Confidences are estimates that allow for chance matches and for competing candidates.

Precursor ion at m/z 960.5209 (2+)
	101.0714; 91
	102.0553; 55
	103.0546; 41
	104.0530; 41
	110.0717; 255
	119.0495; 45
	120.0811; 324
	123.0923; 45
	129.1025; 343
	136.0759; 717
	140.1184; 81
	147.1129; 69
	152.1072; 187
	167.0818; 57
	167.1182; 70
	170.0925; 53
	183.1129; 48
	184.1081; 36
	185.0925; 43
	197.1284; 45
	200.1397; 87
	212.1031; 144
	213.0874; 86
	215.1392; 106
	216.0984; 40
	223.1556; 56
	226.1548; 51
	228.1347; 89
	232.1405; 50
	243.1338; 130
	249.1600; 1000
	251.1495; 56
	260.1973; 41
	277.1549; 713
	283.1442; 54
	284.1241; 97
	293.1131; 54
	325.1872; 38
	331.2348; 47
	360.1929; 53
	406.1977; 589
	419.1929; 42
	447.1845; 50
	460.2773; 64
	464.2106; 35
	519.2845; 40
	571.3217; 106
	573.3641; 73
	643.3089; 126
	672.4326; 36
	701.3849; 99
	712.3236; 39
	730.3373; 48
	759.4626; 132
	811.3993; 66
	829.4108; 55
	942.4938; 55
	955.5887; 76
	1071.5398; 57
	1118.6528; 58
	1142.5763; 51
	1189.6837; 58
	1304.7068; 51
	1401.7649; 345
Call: YIELPDAYK[Crotonyl]SVIEALK
Match confidence: 99%
Runners-up: none
PTMs: crotonylation on K9
Formula: C91H142N18O27
Error: -1.0 ppm
Share of listed intensity explained: 67%
Bond coverage: 14 of 15
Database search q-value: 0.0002
From protein: CTP synthase (pyrG, P0A7E7)
Position in protein: 298-313
Residues the ladder does not order: Y1-I2
Labelled peaks: 249.1600 (a2); 136.0759 (imm(Y)); 277.1549 (b2); 406.1977 (b3); 1401.7649 (y12); 129.1025 (y1-H2O); 759.4626 (y7); 243.1338 (internal IE); 643.3089 (internal PDAYK[Crotonyl]); 215.1392 (internal IE-CO); 701.3849 (y12++); 284.1241 (internal PDA); 213.0874 (internal PD); 955.5887 (y8); 573.3641 (y5); 147.1129 (y1); 460.2773 (y4); 1118.6528 (y9); 1189.6837 (y10); 102.0553 (imm(E)); 360.1929 (internal YK[Crotonyl]); 1304.7068 (y11); 447.1845 (internal PDAY); 730.3373 (internal PDAYK[Crotonyl]S); 331.2348 (y3); 185.0925 (internal PD-CO); 260.1973 (y2); 519.2845 (b4); 672.4326 (y6)

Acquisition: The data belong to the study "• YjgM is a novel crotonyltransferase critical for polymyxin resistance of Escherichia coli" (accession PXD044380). The sample is from Escherichia coli. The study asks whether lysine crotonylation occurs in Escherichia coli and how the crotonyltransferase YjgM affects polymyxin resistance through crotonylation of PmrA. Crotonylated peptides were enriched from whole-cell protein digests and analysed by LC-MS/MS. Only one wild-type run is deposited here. The sample: material: whole-cell protein; genotype: wild type; extract: crotonyl-lysine peptide enrichment. The proteins underwent trypsin digestion. Spectra from Q Exactive, fragmentation method HCD.